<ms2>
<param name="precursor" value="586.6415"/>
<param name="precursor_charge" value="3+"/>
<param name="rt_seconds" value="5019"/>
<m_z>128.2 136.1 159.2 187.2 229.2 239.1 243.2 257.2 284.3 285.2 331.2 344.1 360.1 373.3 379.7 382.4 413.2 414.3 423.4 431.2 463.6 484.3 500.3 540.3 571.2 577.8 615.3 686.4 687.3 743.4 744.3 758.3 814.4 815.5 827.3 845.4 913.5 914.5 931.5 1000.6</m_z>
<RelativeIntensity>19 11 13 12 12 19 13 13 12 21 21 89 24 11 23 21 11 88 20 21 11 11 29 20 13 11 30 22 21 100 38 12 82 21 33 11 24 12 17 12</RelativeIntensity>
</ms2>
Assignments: 743.4 = y8, 344.1 = b6(2+) or y7(2+), 814.4 = y9, 744.3 = y8 iso1, 827.3 = b8-H2O, 615.3 = y6, 913.5 = y10, 686.4 = y7, 815.5 = y9 iso1, 331.2 = y3, 540.3 = b5, 423.4 = b8(2+), 239.1 = b2-H2O, 257.2 = b2, 243.2 = y2-NH3, 1000.6 = y11, 914.5 = y10 iso1, 758.3 = b7, 845.4 = b8
Rank 1: (+42.01)-ITAPDM(+15.99)ASVAGAANVAIK (fairly high)
Bond coverage: 9 of 17
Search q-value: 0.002
Precursor neutral mass: 1756.903 Da
Residues whose order the peaks leave open: I1-T2, A3-D5, M6-A7, A13-V15, A16-K18

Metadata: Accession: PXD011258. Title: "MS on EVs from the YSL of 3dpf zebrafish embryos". Origin (species): Danio rerio. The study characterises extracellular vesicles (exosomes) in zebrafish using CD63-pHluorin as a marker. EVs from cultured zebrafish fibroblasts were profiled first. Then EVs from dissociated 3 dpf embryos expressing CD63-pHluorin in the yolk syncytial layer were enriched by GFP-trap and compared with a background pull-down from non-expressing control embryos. The sample: material: extracellular vesicles. enzyme=trypsin. Instrument and fragmentation method: LTQ Orbitrap, HCD. Fragment masses are of low resolution, good to about 0.5 m/z.